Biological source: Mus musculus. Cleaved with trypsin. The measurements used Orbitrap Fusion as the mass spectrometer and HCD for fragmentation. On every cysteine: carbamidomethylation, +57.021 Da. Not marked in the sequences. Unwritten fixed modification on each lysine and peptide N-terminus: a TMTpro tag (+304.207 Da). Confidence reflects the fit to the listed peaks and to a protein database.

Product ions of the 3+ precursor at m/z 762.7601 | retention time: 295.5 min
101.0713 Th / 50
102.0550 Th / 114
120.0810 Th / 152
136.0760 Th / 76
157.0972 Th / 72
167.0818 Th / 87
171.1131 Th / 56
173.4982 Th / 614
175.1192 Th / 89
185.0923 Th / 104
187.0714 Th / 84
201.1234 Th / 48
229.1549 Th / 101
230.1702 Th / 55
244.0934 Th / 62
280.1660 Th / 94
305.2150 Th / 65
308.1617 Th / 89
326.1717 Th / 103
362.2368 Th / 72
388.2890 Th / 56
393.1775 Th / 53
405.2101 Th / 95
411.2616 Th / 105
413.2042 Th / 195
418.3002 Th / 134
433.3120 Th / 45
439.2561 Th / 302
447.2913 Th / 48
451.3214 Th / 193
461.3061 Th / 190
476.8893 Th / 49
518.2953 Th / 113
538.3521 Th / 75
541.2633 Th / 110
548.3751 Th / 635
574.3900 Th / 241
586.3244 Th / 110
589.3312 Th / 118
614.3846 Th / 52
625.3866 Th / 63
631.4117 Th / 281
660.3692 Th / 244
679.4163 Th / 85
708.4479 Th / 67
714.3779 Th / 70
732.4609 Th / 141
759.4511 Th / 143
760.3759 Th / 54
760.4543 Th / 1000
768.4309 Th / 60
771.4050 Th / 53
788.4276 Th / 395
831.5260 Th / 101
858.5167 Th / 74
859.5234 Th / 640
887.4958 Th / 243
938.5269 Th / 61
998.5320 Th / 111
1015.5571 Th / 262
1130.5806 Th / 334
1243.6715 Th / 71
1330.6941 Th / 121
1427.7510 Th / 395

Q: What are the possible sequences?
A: GVIGEVPSLDQVQAALTER [99%]

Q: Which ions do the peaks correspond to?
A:
mz,ion
175.1192,y1
405.2101,y3
518.2953,y4
589.3312,y5
660.3692,y6
788.4276,y7
887.4958,y8
1015.5571,y9
1130.5806,y10
1243.6715,y11
1330.6941,y12
1427.7510,y13
714.3779,y13^2+
362.2368,b1
461.3061,b2
574.3900,b3
631.4117,b4
760.4543,b5
859.5234,b6
771.4050,y7-NH3
998.5320,y9-NH3
433.3120,a2
732.4609,a5
831.5260,a6
157.0972,internal PS-CO
167.0818,internal PS-H2O
171.1131,internal IG
185.0923,internal PS
187.0714,internal GE
201.1234,internal SL
244.0934,internal DQ
308.1617,internal EVP-H2O
326.1717,internal EVP
413.2042,internal EVPS
541.2633,internal PSLDQ
101.0713,immonium Q
102.0550,immonium E
305.2150,cleaved tag

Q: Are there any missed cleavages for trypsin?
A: The peptide contains none.

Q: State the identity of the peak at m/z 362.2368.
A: m/z 362.2368 is assigned as b1, that is, the first residue (G), charge 1+.

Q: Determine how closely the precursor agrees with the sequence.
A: The calculated value is m/z 762.7590, and the resulting error is +1.4 ppm.